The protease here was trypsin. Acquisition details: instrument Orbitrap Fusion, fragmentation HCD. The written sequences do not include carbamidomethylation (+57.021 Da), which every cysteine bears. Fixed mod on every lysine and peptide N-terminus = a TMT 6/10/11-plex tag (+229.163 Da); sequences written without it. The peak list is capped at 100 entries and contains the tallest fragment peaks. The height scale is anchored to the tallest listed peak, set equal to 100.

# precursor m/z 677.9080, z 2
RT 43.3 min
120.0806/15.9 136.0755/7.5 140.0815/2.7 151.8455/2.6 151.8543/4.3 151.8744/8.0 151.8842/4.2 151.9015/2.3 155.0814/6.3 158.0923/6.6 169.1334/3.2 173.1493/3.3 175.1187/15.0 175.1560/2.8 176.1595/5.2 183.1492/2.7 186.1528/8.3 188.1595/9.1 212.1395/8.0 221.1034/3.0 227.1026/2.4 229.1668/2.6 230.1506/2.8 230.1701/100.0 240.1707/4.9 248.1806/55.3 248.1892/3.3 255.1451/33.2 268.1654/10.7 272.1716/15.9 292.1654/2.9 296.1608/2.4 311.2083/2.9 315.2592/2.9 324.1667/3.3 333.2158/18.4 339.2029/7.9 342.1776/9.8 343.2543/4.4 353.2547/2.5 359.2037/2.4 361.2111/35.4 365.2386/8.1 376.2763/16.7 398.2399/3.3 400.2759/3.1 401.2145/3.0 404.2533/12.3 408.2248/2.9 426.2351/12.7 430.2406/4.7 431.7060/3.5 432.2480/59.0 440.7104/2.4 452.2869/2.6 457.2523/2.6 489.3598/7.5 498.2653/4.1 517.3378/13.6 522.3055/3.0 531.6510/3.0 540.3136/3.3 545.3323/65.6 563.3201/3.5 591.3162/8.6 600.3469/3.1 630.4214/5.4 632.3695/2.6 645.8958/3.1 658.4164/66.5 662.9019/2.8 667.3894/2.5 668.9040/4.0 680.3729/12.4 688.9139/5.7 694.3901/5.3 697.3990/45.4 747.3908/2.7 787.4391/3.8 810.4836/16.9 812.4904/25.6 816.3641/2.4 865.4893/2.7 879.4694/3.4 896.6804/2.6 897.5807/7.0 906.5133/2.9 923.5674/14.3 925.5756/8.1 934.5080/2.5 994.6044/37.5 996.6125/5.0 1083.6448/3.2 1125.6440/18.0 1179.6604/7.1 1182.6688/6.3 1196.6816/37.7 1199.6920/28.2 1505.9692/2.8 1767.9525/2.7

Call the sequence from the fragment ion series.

Charge 2+ and m/z 677.9080 put the neutral mass of the precursor at 1353.801 Da.

In the y series, reading runs from the C-terminus and begins at water plus a proton (19.018):
y1 175.1187: +156.1009 = R
y2 272.1716: +97.0529 = P
y3 359.2037: +87.0321 = S
y4 430.2406: +71.0369 = A
y6 600.3469: +170.1063 = tentatively A + V, or G + L/I, order unknown
y7 697.3990: +97.0521 = P
y8 810.4836: +113.0846 = L/I
y9 923.5674: +113.0838 = L/I
y10 994.6044: +71.0370 = A
How far from the last y ion to MH+? 360.20 = M with the terminal +229.16

The b-ion series, read from the N-terminus, with a start of 1.007 (one proton):
b1 361.2111: +360.2038 = M with the terminal +229.16
b2 432.2480: +71.0369 = A
b3 545.3323: +113.0843 = L/I
b4 658.4164: +113.0841 = L/I
b6 812.4904: +154.0740 = tentatively G + P, order unknown
b7 925.5756: +113.0852 = L/I
b8 996.6125: +71.0369 = A
b9 1083.6448: +87.0323 = S
Gap between the last b ion and the whole peptide (MH+, less water): 253.15 = tentatively P + R, order unknown

Between the cleavages of b 812.4904 and y 600.3469, by the precursor mass: 57.02 = G

The matched peptide reads MAILPGLASPR and has a calculated mass of 1353.801 Da. The steps do not tell L from I, so the letters chosen there are not shown by the ladders.

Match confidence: firm
Peak labels: {"175.1187": "y1", "272.1716": "y2", "359.2037": "y3", "430.2406": "y4", "600.3469": "y6", "697.3990": "y7", "810.4836": "y8", "923.5674": "y9", "994.6044": "y10", "361.2111": "b1", "432.2480": "b2", "545.3323": "b3", "658.4164": "b4", "812.4904": "b6", "925.5756": "b7", "996.6125": "b8", "1083.6448": "b9", "158.0923": "y1-NH3", "255.1451": "y2-NH3", "342.1776": "y3-NH3", "292.1654": "y6-NH3(2+)", "680.3729": "y7-NH3", "333.2158": "a1", "404.2533": "a2", "517.3378": "a3", "630.4214": "a4", "897.5807": "a7", "668.9040": "precursor-H2O(2+)", "155.0814": "int. PG", "268.1654": "int. LPG", "339.2029": "int. PGLA", "426.2351": "int. PGLAS", "230.1701": "whole tag"}